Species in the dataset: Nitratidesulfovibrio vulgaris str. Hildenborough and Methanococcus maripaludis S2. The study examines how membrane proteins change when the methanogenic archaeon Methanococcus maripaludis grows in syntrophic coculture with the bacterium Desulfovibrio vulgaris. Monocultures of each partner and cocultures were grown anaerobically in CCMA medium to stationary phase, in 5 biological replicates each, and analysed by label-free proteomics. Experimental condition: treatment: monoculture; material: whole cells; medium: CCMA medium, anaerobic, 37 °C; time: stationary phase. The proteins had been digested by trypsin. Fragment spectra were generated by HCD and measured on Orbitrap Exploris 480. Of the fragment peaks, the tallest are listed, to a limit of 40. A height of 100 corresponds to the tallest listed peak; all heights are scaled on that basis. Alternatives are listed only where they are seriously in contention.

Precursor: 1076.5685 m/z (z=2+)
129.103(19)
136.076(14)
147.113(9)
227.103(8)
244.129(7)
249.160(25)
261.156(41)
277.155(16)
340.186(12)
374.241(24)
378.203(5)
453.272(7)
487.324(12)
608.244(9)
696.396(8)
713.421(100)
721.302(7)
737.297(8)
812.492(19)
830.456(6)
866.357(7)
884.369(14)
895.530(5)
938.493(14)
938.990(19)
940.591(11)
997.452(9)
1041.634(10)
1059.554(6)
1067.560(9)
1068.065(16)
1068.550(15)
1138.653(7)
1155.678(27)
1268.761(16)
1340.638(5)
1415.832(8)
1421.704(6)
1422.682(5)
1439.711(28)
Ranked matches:
* YLTDDEFINTKVPEIINK	99%
PTMs: none | Chemical formula: C98H154N22O32 | Precursor mass error: +5.8 ppm | Matched intensity: 93% | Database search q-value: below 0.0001
Peak identities: 147.11 (y1); 261.16 (y2); 374.24 (y3); 487.32 (y4); 713.42 (y6); 812.49 (y7); 940.59 (y8); 1041.63 (y9); 1155.68 (y10); 1268.76 (y11); 1415.83 (y12); 830.46 (y14 2+); 938.49 (y16 2+); 277.16 (b2); 378.20 (b3); 737.30 (b6); 884.37 (b7); 997.45 (b8); 1340.64 (b11); 1439.71 (b12); 129.10 (y1-H2O); 244.13 (y2-NH3); 696.40 (y6-NH3); 1138.65 (y10-NH3); 866.36 (b7-H2O); 1421.70 (b12-H2O); 1422.68 (b12-NH3); 249.16 (a2); 1067.56 (p-H2O 2+); 1068.07 (p-NH3 2+); 227.10 (int PE); 340.19 (int PEI); 453.27 (int PEII); 136.08 (immonium Y); 938.99 (y16 2+ iso1)